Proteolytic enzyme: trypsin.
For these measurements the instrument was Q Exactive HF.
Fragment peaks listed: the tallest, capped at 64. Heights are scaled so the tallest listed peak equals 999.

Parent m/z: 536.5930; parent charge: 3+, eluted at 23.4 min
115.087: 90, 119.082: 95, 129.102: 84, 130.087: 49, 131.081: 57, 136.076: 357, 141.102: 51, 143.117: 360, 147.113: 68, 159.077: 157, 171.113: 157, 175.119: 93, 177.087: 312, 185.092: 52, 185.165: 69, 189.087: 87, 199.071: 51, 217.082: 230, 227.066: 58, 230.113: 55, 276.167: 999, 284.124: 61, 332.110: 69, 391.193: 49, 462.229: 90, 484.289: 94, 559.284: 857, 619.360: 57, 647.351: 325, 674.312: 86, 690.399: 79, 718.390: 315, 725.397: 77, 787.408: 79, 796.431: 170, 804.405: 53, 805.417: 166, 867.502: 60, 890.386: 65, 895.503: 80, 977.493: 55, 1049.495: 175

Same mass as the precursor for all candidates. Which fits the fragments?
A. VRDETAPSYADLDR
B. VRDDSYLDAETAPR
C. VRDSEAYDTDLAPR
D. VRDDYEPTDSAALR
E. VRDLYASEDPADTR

E.

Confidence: 0.99
Peak identities:
175.119 y_1
276.167 y_2
391.193 y_3
462.229 y_4
559.284 y_5
674.312 y_6
890.386 y_8
484.289 b_4
647.351 b_5
718.390 b_6
805.417 b_7
1049.495 b_9
787.408 b_7-H2O
619.360 a_5
690.399 a_6
131.081 AS-CO internal
159.077 AS internal
189.087 SE-CO internal
199.071 SE-H2O internal
217.082 SE internal
284.124 DPA internal
332.110 SED internal
136.076 Imm-Y